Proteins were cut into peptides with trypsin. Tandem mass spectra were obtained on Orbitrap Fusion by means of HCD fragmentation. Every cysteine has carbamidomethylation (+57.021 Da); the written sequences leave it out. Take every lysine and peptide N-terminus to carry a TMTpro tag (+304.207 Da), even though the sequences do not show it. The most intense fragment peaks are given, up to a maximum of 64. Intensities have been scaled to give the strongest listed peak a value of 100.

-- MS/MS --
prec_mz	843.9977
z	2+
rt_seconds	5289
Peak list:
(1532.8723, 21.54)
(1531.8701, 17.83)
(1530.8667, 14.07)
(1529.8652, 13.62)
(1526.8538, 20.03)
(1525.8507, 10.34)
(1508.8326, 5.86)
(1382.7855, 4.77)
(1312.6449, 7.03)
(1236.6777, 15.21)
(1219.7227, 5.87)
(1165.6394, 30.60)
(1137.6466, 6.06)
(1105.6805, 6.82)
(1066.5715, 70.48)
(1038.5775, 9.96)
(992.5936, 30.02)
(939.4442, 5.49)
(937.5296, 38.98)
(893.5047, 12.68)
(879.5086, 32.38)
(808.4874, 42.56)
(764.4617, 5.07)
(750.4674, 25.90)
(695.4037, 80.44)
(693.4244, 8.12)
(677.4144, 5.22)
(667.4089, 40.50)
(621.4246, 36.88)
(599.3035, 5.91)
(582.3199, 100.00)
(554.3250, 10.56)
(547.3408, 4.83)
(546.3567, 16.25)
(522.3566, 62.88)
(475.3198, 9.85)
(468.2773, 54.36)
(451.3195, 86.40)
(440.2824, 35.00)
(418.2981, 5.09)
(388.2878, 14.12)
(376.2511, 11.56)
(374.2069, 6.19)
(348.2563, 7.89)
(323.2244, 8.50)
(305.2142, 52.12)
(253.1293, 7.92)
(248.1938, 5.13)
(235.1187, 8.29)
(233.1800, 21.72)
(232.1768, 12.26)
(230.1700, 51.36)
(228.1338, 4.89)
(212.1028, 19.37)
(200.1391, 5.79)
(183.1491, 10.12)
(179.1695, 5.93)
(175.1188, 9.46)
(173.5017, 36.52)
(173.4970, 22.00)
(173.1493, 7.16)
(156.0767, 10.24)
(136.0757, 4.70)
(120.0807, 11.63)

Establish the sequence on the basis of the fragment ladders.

A precursor at m/z 843.9977 with charge 2+ means a neutral mass of 1685.981 Da.

Beginning at water plus a proton (19.018), read the y ions from the C-terminus:
y1 451.3195: +432.3017 = K(+304.21)
y2 522.3566: +71.0371 = A
y3 621.4246: +99.0680 = V
y4 750.4674: +129.0428 = E
y5 879.5086: +129.0412 = E
y6 992.5936: +113.0850 = L/I
y7 1105.6805: +113.0869 = L/I
y8 1219.7227: +114.0422 = N
Between the last y ion and the whole peptide (MH+): 467.27 = Y with the terminal +304.21

Starting from a proton (1.007), the b series reads from the N-terminus:
b1 468.2773: +467.2700 = Y with the terminal +304.21
b2 582.3199: +114.0426 = N
b3 695.4037: +113.0838 = L/I
b4 808.4874: +113.0837 = L/I
b5 937.5296: +129.0422 = E
b6 1066.5715: +129.0419 = E
b7 1165.6394: +99.0679 = V
b8 1236.6777: +71.0383 = A
Mass difference, last b ion to MH+ minus H2O: 432.30 = K(+304.21)

Record: peptide YNILEEVAK, matched; mass 1685.985 Da, calculated. Note that the steps do not separate L from I.

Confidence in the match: very strong, 99%
What each peak is: y1 = 451.3195, y2 = 522.3566, y3 = 621.4246, y4 = 750.4674, y5 = 879.5086, y6 = 992.5936, y7 = 1105.6805, y8 = 1219.7227, b1 = 468.2773, b2 = 582.3199, b3 = 695.4037, b4 = 808.4874, b5 = 937.5296, b6 = 1066.5715, b7 = 1165.6394, b8 = 1236.6777, a1 = 440.2824, a2 = 554.3250, a3 = 667.4089, a6 = 1038.5775, a7 = 1137.6466, internal NI-CO = 200.1391, internal NI = 228.1338, Y immonium = 136.0757, tag ion = 305.2142